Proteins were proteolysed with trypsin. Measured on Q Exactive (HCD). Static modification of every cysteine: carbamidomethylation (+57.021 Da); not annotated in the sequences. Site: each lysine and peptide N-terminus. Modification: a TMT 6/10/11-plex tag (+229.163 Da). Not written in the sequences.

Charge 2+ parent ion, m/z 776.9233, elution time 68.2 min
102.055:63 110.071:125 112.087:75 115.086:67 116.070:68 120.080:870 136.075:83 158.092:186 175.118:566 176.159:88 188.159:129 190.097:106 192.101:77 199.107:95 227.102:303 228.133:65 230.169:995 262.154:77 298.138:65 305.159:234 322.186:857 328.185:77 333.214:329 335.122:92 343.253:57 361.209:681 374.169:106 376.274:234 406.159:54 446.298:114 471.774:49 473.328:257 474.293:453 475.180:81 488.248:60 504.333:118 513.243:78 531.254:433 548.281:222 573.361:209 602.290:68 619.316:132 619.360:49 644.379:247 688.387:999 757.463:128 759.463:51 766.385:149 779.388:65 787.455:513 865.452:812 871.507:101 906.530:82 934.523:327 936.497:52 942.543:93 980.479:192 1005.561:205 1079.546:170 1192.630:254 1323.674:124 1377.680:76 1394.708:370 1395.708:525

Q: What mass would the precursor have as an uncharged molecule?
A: M = (m/z − 1.00728) × 2 = 1551.832 Da.

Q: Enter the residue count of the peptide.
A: 11 amino acid residues.

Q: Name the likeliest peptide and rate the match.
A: MLVDVFAPEFR
Est. probability: 0.99
Other possibilities: -

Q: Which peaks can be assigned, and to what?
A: 688.387 = b4+, 230.169 = whole tag, 120.080 = Imm-F, 322.186 = y2+, 865.452 = y7+, 361.209 = b1+, 175.118 = y1+, 787.455 = b5+, 474.293 = b2+, 531.254 = y4-NH3+, 333.214 = a1+, 934.523 = b6+, 227.102 = internal PE, 1192.630 = y10+, 305.159 = y2-NH3+, 548.281 = y4+, 573.361 = b3+, 1005.561 = b7+, 980.479 = y8+, 158.092 = y1-NH3+, 1079.546 = y9+, 766.385 = y6+, 619.316 = y5+, 446.298 = a2+, 374.169 = internal PEF, 199.107 = internal PE-CO, 906.530 = a6+, 328.185 = internal LVD, 112.087 = Imm-R-NH3, 602.290 = y5-NH3+, 298.138 = internal APE, 102.055 = Imm-E, 759.463 = a5+

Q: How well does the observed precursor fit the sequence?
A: Calculated m/z: 776.9234; error: -0.1 ppm.